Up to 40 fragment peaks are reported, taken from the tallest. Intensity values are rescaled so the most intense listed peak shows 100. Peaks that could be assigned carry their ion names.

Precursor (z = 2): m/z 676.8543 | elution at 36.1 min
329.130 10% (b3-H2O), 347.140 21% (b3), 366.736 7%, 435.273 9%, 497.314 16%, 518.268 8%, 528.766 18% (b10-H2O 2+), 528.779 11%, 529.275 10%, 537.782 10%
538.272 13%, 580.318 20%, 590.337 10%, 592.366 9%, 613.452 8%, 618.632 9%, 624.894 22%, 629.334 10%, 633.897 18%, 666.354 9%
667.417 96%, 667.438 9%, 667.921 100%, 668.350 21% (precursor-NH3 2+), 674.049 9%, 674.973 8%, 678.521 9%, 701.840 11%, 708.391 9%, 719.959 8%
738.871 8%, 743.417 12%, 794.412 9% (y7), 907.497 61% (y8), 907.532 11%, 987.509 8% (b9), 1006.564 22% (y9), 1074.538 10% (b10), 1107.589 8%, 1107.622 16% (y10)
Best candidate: MNTVLSRANSLF
Confidence: 99%
Modified residues: none; Chemical formula: C58H97N17O18S; Calculated monoisotopic mass: 1351.6918 Da; Error: +1.6 ppm; Intensity explained: 28%; Bonds covered: 6 of 11; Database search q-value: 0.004; Source protein: Signal peptidase complex subunit 3 (Spcs3, Q6ZWQ7); Organism: Mus musculus; Order not fixed by the main ion series: M1-N2, S6-N9, L11-F12

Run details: The sample analysed here came from Mus musculus. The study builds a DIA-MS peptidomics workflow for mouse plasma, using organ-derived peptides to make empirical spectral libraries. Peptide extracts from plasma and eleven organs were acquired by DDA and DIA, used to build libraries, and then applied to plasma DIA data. Sample conditions: material: liver; extract: endogenous peptide extract. Data were acquired on peptides that had not been treated with a protease. For these measurements the instrument was timsTOF HT.